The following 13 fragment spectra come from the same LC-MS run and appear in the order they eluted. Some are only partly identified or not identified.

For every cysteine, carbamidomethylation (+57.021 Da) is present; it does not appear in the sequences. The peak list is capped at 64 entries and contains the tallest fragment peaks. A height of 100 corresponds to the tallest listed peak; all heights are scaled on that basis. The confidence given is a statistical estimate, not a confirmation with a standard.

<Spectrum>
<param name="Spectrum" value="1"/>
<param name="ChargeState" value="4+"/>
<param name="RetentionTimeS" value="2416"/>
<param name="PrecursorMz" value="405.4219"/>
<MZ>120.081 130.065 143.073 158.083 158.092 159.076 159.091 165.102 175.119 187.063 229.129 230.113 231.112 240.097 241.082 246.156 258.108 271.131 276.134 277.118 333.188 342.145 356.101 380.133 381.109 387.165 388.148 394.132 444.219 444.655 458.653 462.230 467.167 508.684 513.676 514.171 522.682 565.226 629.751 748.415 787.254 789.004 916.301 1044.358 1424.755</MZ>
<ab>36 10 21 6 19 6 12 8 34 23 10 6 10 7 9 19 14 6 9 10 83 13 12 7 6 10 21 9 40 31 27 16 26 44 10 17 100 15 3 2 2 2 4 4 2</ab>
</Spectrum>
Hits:
1. SEQEFQEQLESAR plus a calcium ion in place of two protons (+37.947 Da), site not determined, 0.90
From protein: Methylcrotonoyl-CoA carboxylase subunit alpha, mitochondrial (MCCC1, Q96RQ3)
Assignments:
| m/z | ion |
|---|---|
| 175.119 | y1 |
| 246.156 | y2 |
| 333.188 | y3 |
| 462.230 | y4 |
| 787.254 | b6 |
| 916.301 | b7 |
| 1044.358 | b8 |
| 158.092 | y1-NH3 |
| 229.129 | y2-NH3 |
| 444.219 | y4-H2O |
| 120.081 | immonium F |

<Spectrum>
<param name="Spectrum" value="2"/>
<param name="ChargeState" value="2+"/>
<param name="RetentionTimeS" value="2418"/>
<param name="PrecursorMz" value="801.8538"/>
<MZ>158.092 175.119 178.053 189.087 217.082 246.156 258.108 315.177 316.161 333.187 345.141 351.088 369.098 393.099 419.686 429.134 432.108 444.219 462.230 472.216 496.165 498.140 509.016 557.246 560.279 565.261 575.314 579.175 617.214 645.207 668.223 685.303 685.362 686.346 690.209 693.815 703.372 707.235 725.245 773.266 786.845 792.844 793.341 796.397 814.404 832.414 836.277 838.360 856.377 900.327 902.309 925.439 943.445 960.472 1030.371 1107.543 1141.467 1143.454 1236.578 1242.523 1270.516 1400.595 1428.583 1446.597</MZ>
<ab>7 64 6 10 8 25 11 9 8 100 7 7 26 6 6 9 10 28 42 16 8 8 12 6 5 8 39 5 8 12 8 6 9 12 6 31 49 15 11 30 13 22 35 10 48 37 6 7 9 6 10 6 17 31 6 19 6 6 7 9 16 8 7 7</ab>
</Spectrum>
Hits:
1. SEQEFQEQLESAR and a sodium ion in place of a proton (+21.982 Da), position not fixed by the fragments, 0.90
From protein: Methylcrotonoyl-CoA carboxylase subunit alpha, mitochondrial (MCCC1, Q96RQ3)
Assignments:
| m/z | ion |
|---|---|
| 175.119 | y1 |
| 246.156 | y2 |
| 333.187 | y3 |
| 462.230 | y4 |
| 575.314 | y5 |
| 703.372 | y6 |
| 832.414 | y7 |
| 960.472 | y8 |
| 1107.543 | y9 |
| 693.815 | y11++ |
| 217.082 | b2 |
| 345.141 | b3 |
| 496.165 | b4 |
| 900.327 | b7 |
| 1141.467 | b9 |
| 1270.516 | b10 |
| 1428.583 | b12 |
| 158.092 | y1-NH3 |
| 315.177 | y3-H2O |
| 316.161 | y3-NH3 |
| 444.219 | y4-H2O |
| 685.362 | y6-H2O |
| 686.346 | y6-NH3 |
| 814.404 | y7-H2O |
| 943.445 | y8-NH3 |
| 685.303 | y11-NH3++ |
| 189.087 | a2 |
| 1242.523 | a10 |
| 1400.595 | a12 |
| 792.844 | precursor-H2O++ |
| 793.341 | precursor-NH3++ |
| 258.108 | int. EQ |

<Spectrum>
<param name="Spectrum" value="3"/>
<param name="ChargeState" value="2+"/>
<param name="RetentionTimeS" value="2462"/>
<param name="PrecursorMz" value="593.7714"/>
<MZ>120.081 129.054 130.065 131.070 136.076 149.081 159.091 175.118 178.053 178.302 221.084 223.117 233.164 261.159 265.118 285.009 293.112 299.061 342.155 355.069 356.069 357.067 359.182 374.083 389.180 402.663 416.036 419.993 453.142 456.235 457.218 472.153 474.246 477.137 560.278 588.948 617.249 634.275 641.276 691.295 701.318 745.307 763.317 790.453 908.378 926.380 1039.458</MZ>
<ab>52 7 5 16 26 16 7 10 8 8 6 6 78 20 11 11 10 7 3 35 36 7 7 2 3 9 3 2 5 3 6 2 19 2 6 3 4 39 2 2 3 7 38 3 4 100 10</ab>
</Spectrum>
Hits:
1. FLYECPW[Oxidation]R, 0.65
2. FLYECP[Oxidation]WR, 0.10
3. another sequence or form, 0.25
The site of the modification is ambiguous.
Assignments (best match):
| m/z | ion |
|---|---|
| 175.118 | y1 |
| 474.246 | y3 |
| 634.275 | y4 |
| 763.317 | y5 |
| 926.380 | y6 |
| 1039.458 | y7 |
| 261.159 | b2 |
| 359.182 | y2-H2O |
| 456.235 | y3-H2O |
| 457.218 | y3-NH3 |
| 617.249 | y4-NH3 |
| 745.307 | y5-H2O |
| 908.378 | y6-H2O |
| 233.164 | a2 |
| 265.118 | int. YE-CO |
| 293.112 | int. YE |
| 453.142 | int. YEC |
| 120.081 | immonium F |
| 136.076 | immonium Y |
| 159.091 | immonium W |

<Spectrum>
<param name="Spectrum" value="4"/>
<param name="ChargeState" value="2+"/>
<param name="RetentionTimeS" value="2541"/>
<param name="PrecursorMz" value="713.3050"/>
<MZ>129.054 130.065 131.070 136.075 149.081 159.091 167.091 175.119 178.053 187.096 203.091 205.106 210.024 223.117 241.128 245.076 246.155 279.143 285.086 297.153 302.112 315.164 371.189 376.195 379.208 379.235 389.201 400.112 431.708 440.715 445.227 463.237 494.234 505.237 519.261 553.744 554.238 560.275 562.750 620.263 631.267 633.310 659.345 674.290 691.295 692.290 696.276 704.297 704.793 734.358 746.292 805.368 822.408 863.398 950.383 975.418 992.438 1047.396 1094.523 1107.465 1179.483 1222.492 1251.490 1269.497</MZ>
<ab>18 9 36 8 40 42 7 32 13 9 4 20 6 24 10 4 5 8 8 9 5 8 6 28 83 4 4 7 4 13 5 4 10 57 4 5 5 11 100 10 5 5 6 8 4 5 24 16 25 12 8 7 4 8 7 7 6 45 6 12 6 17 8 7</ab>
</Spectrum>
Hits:
1. WDDEETRDGFR, 0.99
Matched intensity: 59%
From protein: Propionyl-CoA carboxylase alpha chain, mitochondrial (PCCA, P05165)
Termini: one end was not made by the enzyme
Assignments:
| m/z | ion |
|---|---|
| 175.119 | y1 |
| 379.208 | y3 |
| 494.234 | y4 |
| 376.195 | y6++ |
| 440.715 | y7++ |
| 505.237 | y8++ |
| 562.750 | y9++ |
| 620.263 | y10++ |
| 302.112 | b2 |
| 1047.396 | b8 |
| 1251.490 | b10 |
| 633.310 | y5-NH3 |
| 734.358 | y6-NH3 |
| 863.398 | y7-NH3 |
| 431.708 | y7-H2O++ |
| 992.438 | y8-NH3 |
| 1107.465 | y9-NH3 |
| 553.744 | y9-H2O++ |
| 554.238 | y9-NH3++ |
| 1222.492 | y10-NH3 |
| 704.297 | precursor-H2O++ |
| 704.793 | precursor-NH3++ |
| 245.076 | int. DE |
| 159.091 | immonium W |

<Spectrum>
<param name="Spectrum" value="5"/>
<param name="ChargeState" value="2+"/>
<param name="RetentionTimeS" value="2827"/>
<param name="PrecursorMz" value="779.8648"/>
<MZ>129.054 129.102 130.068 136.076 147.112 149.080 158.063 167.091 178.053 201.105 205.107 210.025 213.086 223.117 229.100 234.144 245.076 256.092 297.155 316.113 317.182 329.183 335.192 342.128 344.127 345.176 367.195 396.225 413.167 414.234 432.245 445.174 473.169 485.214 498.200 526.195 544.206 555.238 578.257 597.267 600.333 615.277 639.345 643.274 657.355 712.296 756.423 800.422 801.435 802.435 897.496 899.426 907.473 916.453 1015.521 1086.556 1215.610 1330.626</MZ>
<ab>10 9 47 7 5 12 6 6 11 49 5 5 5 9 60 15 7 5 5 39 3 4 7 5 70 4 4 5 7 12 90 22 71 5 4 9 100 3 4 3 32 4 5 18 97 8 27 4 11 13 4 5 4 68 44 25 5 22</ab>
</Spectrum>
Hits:
1. [Delta:H(2)C(2)]-MADEAVCVGPAPTSK, 0.90
Matched intensity: 86%
From protein: Propionyl-CoA carboxylase alpha chain, mitochondrial (PCCA, P05165)
Assignments:
| m/z | ion |
|---|---|
| 147.112 | y1 |
| 234.144 | y2 |
| 335.192 | y3 |
| 432.245 | y4 |
| 600.333 | y6 |
| 657.355 | y7 |
| 329.183 | y7++ |
| 756.423 | y8 |
| 916.453 | y9 |
| 1015.521 | y10 |
| 1086.556 | y11 |
| 1215.610 | y12 |
| 1330.626 | y13 |
| 158.063 | b1 |
| 229.100 | b2 |
| 344.127 | b3 |
| 473.169 | b4 |
| 544.206 | b5 |
| 643.274 | b6 |
| 129.102 | y1-H2O |
| 317.182 | y3-H2O |
| 414.234 | y4-H2O |
| 639.345 | y7-H2O |
| 899.426 | y9-NH3 |
| 526.195 | b5-H2O |
| 130.068 | a1 |
| 201.105 | a2 |
| 445.174 | a4 |
| 615.277 | a6 |
| 245.076 | int. DE |
| 316.113 | int. ADE |
| 367.195 | int. PAPT |

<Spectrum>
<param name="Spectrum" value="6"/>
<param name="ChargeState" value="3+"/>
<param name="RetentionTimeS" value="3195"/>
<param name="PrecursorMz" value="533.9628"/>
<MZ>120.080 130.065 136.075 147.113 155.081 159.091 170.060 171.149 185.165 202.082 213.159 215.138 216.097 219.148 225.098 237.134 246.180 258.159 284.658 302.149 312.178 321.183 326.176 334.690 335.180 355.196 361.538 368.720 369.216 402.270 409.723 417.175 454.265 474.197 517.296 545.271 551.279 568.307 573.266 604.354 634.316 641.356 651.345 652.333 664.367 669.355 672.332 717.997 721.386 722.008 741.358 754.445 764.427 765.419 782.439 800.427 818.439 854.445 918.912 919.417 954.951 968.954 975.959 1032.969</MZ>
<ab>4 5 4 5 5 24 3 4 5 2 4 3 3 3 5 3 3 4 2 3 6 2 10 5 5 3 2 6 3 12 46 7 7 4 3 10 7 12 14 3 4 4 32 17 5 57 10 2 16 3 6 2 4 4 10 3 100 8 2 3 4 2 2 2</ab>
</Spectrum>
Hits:
1. [Delta:H(2)C(2)]-KAEVNTIPGFDGVVK, 0.85
2. another sequence or form, 0.15
Matched intensity: 73%
From protein: Propionyl-CoA carboxylase alpha chain, mitochondrial (PCCA, P05165)
Assignments:
| m/z | ion |
|---|---|
| 147.113 | y1 |
| 246.180 | y2 |
| 402.270 | y4 |
| 517.296 | y5 |
| 664.367 | y6 |
| 721.386 | y7 |
| 818.439 | y8 |
| 409.723 | y8++ |
| 355.196 | b3 |
| 454.265 | b4 |
| 568.307 | b5 |
| 284.658 | b5++ |
| 669.355 | b6 |
| 335.180 | b6++ |
| 782.439 | b7 |
| 800.427 | y8-H2O |
| 551.279 | b5-NH3 |
| 651.345 | b6-H2O |
| 652.333 | b6-NH3 |
| 326.176 | b6-H2O++ |
| 764.427 | b7-H2O |
| 765.419 | b7-NH3 |
| 641.356 | a6 |
| 754.445 | a7 |
| 155.081 | int. PG |
| 215.138 | int. TI |
| 216.097 | int. NT |
| 302.149 | int. PGF |
| 417.175 | int. PGFD |
| 474.197 | int. PGFDG |
| 573.266 | int. PGFDGV |
| 120.080 | immonium F |

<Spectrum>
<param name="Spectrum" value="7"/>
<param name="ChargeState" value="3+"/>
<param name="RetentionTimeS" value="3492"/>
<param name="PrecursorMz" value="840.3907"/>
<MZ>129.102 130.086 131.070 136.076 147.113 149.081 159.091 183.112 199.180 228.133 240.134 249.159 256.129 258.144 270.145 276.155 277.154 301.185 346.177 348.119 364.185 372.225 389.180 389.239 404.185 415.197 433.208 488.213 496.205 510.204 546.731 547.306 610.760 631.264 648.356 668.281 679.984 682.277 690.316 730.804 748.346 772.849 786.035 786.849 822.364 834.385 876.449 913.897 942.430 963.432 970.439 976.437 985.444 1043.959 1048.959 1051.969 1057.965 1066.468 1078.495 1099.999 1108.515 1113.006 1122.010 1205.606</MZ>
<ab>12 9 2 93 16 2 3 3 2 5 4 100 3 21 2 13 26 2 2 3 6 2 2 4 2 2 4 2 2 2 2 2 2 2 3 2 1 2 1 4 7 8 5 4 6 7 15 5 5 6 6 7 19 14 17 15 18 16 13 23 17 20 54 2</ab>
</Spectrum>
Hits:
1. YLSSVSSQETQGGPLAPMTGTIEK + a calcium ion in place of two protons (+37.947 Da) (site open), 0.40
2. another sequence or form, 0.60
Assignments:
| m/z | ion |
|---|---|
| 147.113 | y1 |
| 276.155 | y2 |
| 389.239 | y3 |
| 547.306 | y5 |
| 648.356 | y6 |
| 876.449 | y8 |
| 834.385 | y16++ |
| 985.444 | y19++ |
| 1078.495 | y21++ |
| 1122.010 | y22++ |
| 748.346 | y22+++ |
| 786.035 | y23+++ |
| 277.154 | b2 |
| 364.185 | b3 |
| 129.102 | y1-H2O |
| 130.086 | y1-NH3 |
| 258.144 | y2-H2O |
| 976.437 | y19-H2O++ |
| 1113.006 | y22-H2O++ |
| 346.177 | b3-H2O |
| 433.208 | b4-H2O |
| 249.159 | a2 |
| 488.213 | int. PMTGT |
| 136.076 | immonium Y |

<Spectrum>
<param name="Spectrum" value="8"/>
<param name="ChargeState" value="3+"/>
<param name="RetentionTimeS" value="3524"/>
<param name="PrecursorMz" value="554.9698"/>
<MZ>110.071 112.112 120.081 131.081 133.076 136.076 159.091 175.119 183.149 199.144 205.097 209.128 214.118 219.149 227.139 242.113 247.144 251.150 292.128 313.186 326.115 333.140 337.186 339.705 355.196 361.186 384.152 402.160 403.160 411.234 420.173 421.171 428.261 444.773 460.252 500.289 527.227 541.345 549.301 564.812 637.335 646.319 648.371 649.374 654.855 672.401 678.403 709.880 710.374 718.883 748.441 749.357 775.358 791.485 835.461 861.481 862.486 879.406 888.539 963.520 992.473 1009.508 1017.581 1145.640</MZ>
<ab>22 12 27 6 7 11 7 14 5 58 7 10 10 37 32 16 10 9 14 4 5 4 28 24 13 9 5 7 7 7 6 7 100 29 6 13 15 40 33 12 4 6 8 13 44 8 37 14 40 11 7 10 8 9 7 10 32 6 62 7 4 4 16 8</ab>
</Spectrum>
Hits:
1. [Delta:H(2)C(2)]-LSQYQEPLHLPGVR, 0.80
2. another sequence or form, 0.20
Assignments:
| m/z | ion |
|---|---|
| 175.119 | y1 |
| 428.261 | y4 |
| 541.345 | y5 |
| 678.403 | y6 |
| 339.705 | y6++ |
| 791.485 | y7 |
| 888.539 | y8 |
| 444.773 | y8++ |
| 1017.581 | y9 |
| 1145.640 | y10 |
| 654.855 | y11++ |
| 718.883 | y12++ |
| 227.139 | b2 |
| 355.196 | b3 |
| 646.319 | b5 |
| 775.358 | b6 |
| 411.234 | y4-NH3 |
| 500.289 | y9-H2O++ |
| 564.812 | y10-NH3++ |
| 709.880 | y12-H2O++ |
| 710.374 | y12-NH3++ |
| 209.128 | b2-H2O |
| 337.186 | b3-H2O |
| 112.112 | a1 |
| 199.144 | a2 |
| 251.150 | int. LH |
| 292.128 | int. QY |
| 403.160 | int. YQE-H2O |
| 421.171 | int. YQE |
| 110.071 | immonium H |
| 136.076 | immonium Y |

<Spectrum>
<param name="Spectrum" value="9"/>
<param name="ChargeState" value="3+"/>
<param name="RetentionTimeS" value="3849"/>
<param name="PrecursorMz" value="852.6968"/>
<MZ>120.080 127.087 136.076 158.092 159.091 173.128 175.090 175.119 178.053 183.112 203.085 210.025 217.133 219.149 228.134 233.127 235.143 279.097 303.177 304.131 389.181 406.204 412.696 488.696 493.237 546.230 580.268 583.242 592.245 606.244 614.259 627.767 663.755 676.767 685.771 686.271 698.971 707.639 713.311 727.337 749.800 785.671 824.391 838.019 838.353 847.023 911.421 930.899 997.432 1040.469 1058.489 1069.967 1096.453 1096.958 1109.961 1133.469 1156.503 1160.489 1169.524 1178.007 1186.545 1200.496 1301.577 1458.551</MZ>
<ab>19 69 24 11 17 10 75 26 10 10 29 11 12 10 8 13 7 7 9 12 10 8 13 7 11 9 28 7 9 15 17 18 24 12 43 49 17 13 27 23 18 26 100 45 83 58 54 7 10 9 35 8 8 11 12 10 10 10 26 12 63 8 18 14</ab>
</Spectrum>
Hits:
1. AMTDTFTLQAHDQFSPFSSSSGR with a calcium ion in place of two protons (+37.947 Da) (unlocalised), 0.90
From protein: Methylcrotonoyl-CoA carboxylase subunit alpha, mitochondrial (MCCC1, Q96RQ3)
Assignments:
| m/z | ion |
|---|---|
| 175.119 | y1 |
| 406.204 | y4 |
| 493.237 | y5 |
| 580.268 | y6 |
| 727.337 | y7 |
| 824.391 | y8 |
| 412.696 | y8++ |
| 911.421 | y9 |
| 1058.489 | y10 |
| 1186.545 | y11 |
| 203.085 | b2 |
| 304.131 | b3 |
| 685.771 | b12++ |
| 749.800 | b13++ |
| 158.092 | y1-NH3 |
| 389.181 | y4-NH3 |
| 1040.469 | y10-H2O |
| 1169.524 | y11-NH3 |
| 676.767 | b12-H2O++ |
| 175.090 | a2 |
| 847.023 | precursor-NH3+++ |
| 120.080 | immonium F |
| 686.271 | b12++ isotope |

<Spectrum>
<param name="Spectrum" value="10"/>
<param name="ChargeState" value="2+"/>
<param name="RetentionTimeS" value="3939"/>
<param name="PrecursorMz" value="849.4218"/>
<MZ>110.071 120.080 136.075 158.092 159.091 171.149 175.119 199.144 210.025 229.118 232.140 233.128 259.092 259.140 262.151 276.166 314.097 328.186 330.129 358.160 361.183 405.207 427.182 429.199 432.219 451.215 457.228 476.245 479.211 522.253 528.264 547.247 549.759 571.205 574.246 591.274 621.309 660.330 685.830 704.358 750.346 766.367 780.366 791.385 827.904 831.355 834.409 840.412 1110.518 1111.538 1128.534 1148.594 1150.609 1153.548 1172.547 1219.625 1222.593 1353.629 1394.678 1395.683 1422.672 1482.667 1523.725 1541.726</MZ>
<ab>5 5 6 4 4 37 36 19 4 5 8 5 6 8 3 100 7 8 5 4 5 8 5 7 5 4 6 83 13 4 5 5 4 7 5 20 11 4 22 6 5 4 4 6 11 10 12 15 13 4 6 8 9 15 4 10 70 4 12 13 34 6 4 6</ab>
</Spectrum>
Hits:
1. VVEEAPSIFLDAETR plus a sodium ion in place of a proton (+21.982 Da), site not determined, 0.90
From protein: Propionyl-CoA carboxylase alpha chain, mitochondrial (PCCA, P05165)
Assignments:
| m/z | ion |
|---|---|
| 175.119 | y1 |
| 276.166 | y2 |
| 405.207 | y3 |
| 476.245 | y4 |
| 591.274 | y5 |
| 704.358 | y6 |
| 1148.594 | y10 |
| 1219.625 | y11 |
| 685.830 | y12++ |
| 750.346 | y13++ |
| 199.144 | b2 |
| 328.186 | b3 |
| 479.211 | b4 |
| 1222.593 | b11 |
| 1422.672 | b13 |
| 1523.725 | b14 |
| 158.092 | y1-NH3 |
| 259.140 | y2-NH3 |
| 574.246 | y5-NH3 |
| 1353.629 | y12-NH3 |
| 1482.667 | y13-NH3 |
| 171.149 | a2 |
| 451.215 | a4 |
| 1394.678 | a13 |
| 840.412 | precursor-H2O++ |
| 229.118 | int. VE |
| 429.199 | int. LDAE |
| 120.080 | immonium F |
| 1395.683 | a13 isotope |

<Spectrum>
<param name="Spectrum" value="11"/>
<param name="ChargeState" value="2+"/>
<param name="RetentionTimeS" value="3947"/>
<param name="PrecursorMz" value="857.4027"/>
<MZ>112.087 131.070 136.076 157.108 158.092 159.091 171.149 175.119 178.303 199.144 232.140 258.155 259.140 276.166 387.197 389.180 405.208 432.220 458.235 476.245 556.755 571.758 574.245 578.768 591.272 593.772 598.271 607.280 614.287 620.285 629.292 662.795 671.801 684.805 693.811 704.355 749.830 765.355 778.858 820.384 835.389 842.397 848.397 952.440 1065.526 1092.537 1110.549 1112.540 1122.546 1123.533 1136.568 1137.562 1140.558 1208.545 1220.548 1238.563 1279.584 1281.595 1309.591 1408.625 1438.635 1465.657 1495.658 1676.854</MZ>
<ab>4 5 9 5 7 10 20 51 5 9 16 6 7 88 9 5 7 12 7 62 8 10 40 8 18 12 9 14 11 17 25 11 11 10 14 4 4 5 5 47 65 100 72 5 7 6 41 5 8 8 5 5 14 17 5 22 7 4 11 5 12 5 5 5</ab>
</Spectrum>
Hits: unassigned

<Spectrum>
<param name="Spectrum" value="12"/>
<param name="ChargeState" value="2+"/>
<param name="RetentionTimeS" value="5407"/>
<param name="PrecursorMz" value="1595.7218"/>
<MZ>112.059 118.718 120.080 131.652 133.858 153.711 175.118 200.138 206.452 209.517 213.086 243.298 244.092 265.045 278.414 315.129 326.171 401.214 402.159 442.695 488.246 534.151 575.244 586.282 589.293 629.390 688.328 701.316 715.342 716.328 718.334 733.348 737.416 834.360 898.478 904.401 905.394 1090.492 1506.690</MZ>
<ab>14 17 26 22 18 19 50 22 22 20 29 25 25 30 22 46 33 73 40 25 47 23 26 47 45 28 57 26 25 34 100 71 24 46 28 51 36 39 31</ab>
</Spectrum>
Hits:
1. FASAENIPDLPYDYSSSLESVADETSPER isolated at M+1, 0.90
Matched intensity: 62%
From protein: Biotin--protein ligase (HLCS, P50747)
Assignments:
| m/z | ion |
|---|---|
| 175.118 | y1 |
| 401.214 | y3 |
| 488.246 | y4 |
| 589.293 | y5 |
| 718.334 | y6 |
| 904.401 | y8 |
| 1090.492 | y10 |
| 1506.690 | y14 |
| 733.348 | b7 |
| 701.316 | y6-NH3 |
| 715.342 | b7-H2O |
| 716.328 | b7-NH3 |
| 213.086 | int. PD |
| 244.092 | int. EN |
| 315.129 | int. AEN |
| 326.171 | int. IPD |
| 402.159 | int. SAEN |
| 586.282 | int. PDLPY |
| 120.080 | immonium F |

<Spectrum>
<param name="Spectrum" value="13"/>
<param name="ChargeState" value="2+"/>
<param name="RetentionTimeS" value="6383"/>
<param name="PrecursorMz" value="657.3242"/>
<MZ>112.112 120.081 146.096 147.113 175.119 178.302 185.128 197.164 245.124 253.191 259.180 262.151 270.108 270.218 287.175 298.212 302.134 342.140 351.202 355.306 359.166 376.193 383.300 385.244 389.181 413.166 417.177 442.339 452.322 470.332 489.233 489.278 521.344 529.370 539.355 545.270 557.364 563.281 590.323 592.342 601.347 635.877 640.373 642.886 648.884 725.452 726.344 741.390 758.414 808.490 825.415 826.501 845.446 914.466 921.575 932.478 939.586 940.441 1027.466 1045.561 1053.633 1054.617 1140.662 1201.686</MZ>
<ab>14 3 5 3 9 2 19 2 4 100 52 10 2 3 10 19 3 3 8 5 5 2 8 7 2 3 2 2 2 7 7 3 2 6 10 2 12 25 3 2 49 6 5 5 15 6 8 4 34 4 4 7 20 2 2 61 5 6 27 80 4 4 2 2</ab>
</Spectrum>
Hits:
1. [Delta:H(2)C(2)]-FLSDVYPDGFK, 0.90
Matched intensity: 22%
From protein: Propionyl-CoA carboxylase alpha chain, mitochondrial (PCCA, P05165)
Assignments:
| m/z | ion |
|---|---|
| 147.113 | y1 |
| 351.202 | y3 |
| 563.281 | y5 |
| 726.344 | y6 |
| 825.415 | y7 |
| 940.441 | y8 |
| 1027.466 | y9 |
| 287.175 | b2 |
| 489.233 | b4 |
| 545.270 | y5-H2O |
| 146.096 | a1 |
| 259.180 | a2 |
| 270.108 | int. PDG |
| 302.134 | int. SDV |
| 417.177 | int. PDGF |
| 120.081 | immonium F |

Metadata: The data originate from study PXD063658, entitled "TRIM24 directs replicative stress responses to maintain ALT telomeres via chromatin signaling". Sample organism: Homo sapiens. The study develops BLOCK-ID, a proximity-biotinylation proteomic method to identify proteins at stressed replication forks, and uses BioID of TRIM24 to study its role in ALT telomere maintenance in human cells. Biotinylated proteins are captured on streptavidin beads and identified by LC-MS/MS. Digest: trypsin. Note that the data were acquired on Orbitrap Fusion Lumos with HCD fragmentation.